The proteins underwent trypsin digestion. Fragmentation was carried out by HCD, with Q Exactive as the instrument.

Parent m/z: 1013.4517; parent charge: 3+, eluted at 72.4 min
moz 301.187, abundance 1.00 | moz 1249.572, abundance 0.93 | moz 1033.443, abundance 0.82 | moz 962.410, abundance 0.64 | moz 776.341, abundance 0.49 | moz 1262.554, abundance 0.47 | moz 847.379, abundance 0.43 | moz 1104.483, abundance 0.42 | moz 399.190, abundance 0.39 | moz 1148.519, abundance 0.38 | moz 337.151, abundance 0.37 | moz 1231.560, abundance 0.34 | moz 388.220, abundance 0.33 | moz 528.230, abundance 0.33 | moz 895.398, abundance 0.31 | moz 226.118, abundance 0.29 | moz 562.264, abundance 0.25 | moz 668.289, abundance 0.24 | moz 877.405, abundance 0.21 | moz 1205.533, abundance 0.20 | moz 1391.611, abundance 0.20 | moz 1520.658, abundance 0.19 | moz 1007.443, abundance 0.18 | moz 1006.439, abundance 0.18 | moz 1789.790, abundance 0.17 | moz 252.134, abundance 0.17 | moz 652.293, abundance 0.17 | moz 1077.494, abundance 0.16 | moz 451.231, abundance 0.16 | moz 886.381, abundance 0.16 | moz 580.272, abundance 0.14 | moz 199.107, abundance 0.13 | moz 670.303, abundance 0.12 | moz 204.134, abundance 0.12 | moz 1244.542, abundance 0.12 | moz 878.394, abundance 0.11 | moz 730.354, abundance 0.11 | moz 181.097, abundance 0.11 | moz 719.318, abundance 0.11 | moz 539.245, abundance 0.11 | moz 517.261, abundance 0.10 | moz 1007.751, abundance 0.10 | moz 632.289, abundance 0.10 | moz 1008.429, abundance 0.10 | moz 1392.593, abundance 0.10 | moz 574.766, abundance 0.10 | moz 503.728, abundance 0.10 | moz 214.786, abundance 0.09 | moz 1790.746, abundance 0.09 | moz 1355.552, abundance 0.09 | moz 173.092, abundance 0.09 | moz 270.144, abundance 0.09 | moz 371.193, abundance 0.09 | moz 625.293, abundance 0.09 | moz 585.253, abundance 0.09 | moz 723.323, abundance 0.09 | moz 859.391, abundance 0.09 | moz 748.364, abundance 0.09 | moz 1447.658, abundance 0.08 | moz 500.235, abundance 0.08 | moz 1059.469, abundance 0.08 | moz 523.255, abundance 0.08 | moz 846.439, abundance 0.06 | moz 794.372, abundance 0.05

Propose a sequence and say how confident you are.
EPQPQPAEEAATPTAEEGTAADAGSDESPGK (prob. 99%)

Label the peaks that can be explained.
internal-AT 173.092; a2 199.107; y2 204.134; internal-PQ 226.118; internal-ATP-H2O 252.134; internal-ATP 270.144; y3 301.187; b3-H2O 337.151; y4-NH3 371.193; y4 388.220; internal-PTAE 399.190; internal-PQPQ 451.231; y5-NH3 500.235; y5 517.261; internal-PQPAE 523.255; internal-PTAEE 528.230; b5-H2O 562.264; b5 580.272; internal-PTAEEG 585.253; y6 632.289; internal-PQPAEE 652.293; y7 719.318; b7-H2O 730.354; b7 748.364; y8 776.341; y9 847.379; b8-H2O 859.391; b8 877.405; y19-H2O^2 886.381; y19^2 895.398; y10 962.410; b9 1006.439; p-H2O^3 1007.443; y22-NH3^2 1008.429; y11 1033.443; b10-H2O 1059.469; b10 1077.494; y12 1104.483; b11 1148.519; y13 1205.533; b12-H2O 1231.560; y14-H2O 1244.542; b12 1249.572; y14 1262.554; y15 1391.611; b14 1447.658; y16 1520.658; y19 1789.790

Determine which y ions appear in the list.
y2, y3, y4, y5, y6, y7, y8, y9, y10, y11, y12, y13, y14, y15, y16 and y19.

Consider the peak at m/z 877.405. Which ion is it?
The ion b8 accounts for m/z 877.405: the first 8 residues (EPQPQPAE), charge 1+.

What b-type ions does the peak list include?
b5, b7, b8, b9, b10, b11, b12 and b14.

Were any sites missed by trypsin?
No, none.